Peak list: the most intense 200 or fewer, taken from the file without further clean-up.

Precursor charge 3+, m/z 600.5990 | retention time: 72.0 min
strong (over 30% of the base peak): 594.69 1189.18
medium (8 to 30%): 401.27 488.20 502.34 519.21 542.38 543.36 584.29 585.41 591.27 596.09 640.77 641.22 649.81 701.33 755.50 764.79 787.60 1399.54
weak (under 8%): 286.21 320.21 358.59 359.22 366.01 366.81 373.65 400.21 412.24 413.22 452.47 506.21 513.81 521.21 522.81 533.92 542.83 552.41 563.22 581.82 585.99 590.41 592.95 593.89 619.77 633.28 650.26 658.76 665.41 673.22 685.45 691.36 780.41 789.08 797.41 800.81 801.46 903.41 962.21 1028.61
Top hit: HFQGC[+57.0215]IC[+57.0215]YTMTEPR
Confidence in the match: confident
Monoisotopic mass: 1798.7589 Da
Error: +9.0 ppm
Intensity explained: 41%
Bonds covered: 8 of 13
Annotation: y3 (401.27), b3 (413.22), y4 (502.34), b8(2+) (533.92), b9(2+) (584.29), y9(2+) (585.99), prec-H2O(3+) (594.69), y5 (633.28), b10-H2O(2+) (640.77), b10(2+) (649.81), b12(2+) (764.79), b7 (903.41), b11 (1399.54)

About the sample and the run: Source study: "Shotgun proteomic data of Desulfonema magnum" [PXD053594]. Material from Desulfonema magnum str. Montpellier was analysed. The sample: material: cells; medium: fumarate; extract: whole-cell lysate, in-solution tryptic digest (shotgun). The proteins underwent trypsin digestion. Source instrument: Bruker Daltonics amaZon series. Fragment m/z values are accurate only to about 0.5.